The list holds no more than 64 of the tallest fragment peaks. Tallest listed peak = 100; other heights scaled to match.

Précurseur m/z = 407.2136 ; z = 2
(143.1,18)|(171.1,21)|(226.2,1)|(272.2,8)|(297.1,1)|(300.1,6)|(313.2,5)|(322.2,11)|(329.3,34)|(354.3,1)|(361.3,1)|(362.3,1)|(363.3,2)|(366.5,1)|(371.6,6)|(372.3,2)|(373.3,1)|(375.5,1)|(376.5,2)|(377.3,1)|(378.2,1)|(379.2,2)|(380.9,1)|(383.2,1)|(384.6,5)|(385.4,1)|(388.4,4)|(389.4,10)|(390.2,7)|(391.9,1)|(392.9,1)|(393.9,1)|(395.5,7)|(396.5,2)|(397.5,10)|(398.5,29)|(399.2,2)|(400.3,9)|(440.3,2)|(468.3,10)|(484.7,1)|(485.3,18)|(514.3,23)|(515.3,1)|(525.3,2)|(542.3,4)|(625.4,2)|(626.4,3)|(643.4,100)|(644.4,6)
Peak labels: y3 329.3, y4 400.3, y5 514.3, y6 643.4, y6²⁺ 322.2, b2 171.1, b3 300.1, b5 485.3, b6 542.3, y6-NH3 626.4, y6-H2O²⁺ 313.2, b5-NH3 468.3, b6-NH3 525.3, a2 143.1, parent-H2O²⁺ 398.5, y5 iso1 515.3, y6 iso1 644.4
Possible sequences:
  AVENAGPR 99%
Precursor mass error: -1.7 ppm | Explained intensity: 76% | From protein: Small ribosomal subunit protein uS7 (rps7, A0A8T5C136) | Species: Haloferax volcanii

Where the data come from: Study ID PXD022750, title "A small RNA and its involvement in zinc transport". Origin (species): Haloferax volcanii. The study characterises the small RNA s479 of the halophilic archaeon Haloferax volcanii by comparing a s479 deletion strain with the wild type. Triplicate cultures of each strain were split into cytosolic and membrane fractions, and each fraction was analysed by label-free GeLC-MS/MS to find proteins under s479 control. Recorded for this sample: strain: H66; genotype: wild type; material: cells; extract: cytosolic fraction; medium: Hv-Ca medium with uracil; time: exponential phase (OD650 0.6-0.74). Proteolytic enzyme: trypsin. Acquisition: CID on LTQ Orbitrap Velos. Fragment m/z values are accurate only to about 0.5.